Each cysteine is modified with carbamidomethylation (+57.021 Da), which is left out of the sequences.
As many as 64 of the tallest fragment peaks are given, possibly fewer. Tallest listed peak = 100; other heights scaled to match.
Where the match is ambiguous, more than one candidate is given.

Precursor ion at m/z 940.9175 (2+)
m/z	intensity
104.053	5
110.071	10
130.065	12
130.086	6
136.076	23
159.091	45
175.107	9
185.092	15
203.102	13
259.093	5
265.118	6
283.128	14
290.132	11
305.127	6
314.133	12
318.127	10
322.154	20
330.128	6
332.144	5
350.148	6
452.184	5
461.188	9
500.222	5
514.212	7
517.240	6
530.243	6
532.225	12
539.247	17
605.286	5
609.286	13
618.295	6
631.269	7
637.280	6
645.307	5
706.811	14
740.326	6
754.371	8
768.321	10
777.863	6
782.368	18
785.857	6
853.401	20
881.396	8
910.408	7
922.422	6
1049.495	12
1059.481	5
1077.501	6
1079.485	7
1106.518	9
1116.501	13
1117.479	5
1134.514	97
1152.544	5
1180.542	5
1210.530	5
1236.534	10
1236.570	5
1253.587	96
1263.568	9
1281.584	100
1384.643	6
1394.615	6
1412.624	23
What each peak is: 283.128 -> y2 +YT; 1236.534 -> y10; 203.102 -> b2 +TT; 332.144 -> b3 +E; 461.188 -> b4 +E; 532.225 -> b5 +A; 645.307 -> b6 +L; 782.368 -> b7 +H; 853.401 -> b8 +A; 1077.501 -> b10 +SH; 539.247 -> b10^2; 1134.514 -> b11 +G; 1281.584 -> b12 +F; 1412.624 -> b13 +M; 706.811 -> b13^2; 881.396 -> b15^2 +WY; 265.118 -> y2-18; 185.092 -> b2-18; 314.133 -> b3-18; 514.212 -> b5-18; 922.422 -> b9-18; 1059.481 -> b10-18; 530.243 -> b10-18^2; 1116.501 -> b11-18; 1263.568 -> b12-18; 1394.615 -> b13-18; 175.107 -> a2; 754.371 -> a7; 1049.495 -> a10; 1106.518 -> a11; 1253.587 -> a12; 259.093 -> EE internal; 290.132 -> MW-28 internal; 318.127 -> MW internal; 322.154 -> WY-28 internal; 330.128 -> EEA internal; 350.148 -> WY internal; 104.053 -> imm(M); 110.071 -> imm(H); 136.076 -> imm(Y); 159.091 -> imm(W)
Peptide call: TTEEALHASHGFMWYT (confidence 99%)
Elemental formula: C85H117N21O26S
Calculated monoisotopic mass: 1879.8199 Da
Precursor error: +0.3 ppm
Explained intensity: 83%
Backbone bonds with an ion: 13 of 15
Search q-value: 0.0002
Observed mass: 1879.820 Da
Order taken from the database: S9-H10

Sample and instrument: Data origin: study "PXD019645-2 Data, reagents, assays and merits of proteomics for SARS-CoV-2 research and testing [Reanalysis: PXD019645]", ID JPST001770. Protease used: trypsin. Recorded on Orbitrap Fusion Lumos.